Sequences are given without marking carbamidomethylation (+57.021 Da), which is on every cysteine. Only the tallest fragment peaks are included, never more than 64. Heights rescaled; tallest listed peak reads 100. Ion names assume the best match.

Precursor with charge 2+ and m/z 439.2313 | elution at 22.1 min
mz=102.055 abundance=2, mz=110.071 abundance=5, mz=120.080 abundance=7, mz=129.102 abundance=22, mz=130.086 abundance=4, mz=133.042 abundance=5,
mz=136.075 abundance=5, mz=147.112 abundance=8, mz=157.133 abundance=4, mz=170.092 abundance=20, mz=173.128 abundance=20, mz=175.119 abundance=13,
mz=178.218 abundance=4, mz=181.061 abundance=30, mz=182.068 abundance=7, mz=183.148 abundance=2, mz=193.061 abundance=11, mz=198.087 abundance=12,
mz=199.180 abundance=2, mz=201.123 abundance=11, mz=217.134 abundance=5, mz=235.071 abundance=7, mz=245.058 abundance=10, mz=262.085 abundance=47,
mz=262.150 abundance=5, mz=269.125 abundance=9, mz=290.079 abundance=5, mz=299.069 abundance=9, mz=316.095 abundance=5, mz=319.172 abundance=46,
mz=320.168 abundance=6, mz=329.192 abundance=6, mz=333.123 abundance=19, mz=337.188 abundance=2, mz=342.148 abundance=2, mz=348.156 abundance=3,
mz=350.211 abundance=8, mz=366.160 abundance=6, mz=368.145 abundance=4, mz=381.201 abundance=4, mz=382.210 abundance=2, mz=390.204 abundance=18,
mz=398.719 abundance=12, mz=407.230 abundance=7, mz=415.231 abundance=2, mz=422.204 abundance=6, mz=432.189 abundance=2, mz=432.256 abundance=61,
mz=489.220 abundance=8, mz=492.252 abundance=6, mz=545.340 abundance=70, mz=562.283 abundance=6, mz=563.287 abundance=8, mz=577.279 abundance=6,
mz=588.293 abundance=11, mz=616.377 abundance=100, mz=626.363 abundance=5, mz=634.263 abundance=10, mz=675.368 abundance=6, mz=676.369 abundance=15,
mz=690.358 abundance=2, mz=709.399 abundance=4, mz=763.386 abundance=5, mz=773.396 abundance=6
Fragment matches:
- 175.119: y1
- 198.087: b2-CH4SO
- 245.058: b2-NH3
- 262.085: b2
- 262.150: y2
- 269.125: b3-CH4SO
- 316.095: b3-NH3
- 319.172: y3
- 333.123: b3
- 350.211: y7-CH4SO²⁺
- 382.210: y7²⁺
- 407.230: parent-CH4SO²⁺
- 415.231: y4-NH3
- 432.256: y4
- 545.340: y5
- 616.377: y6
Suggested sequence: NM(ox)ALLGSR
Confidence in the match: 99%
Chemical formula: C35H64N12O12S | Monoisotopic mass: 876.4487 Da | Precursor error: -0.8 ppm | Share of listed intensity explained: 53% | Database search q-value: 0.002 | Measured neutral mass: 876.448 Da | Residues the ladder does not order: none

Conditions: Sample conditions: run type: standard; material: synthetic tryptic peptide pool. Instrument: Orbitrap Fusion ETD, HCD. No biological sample was used; the peptides were synthesised.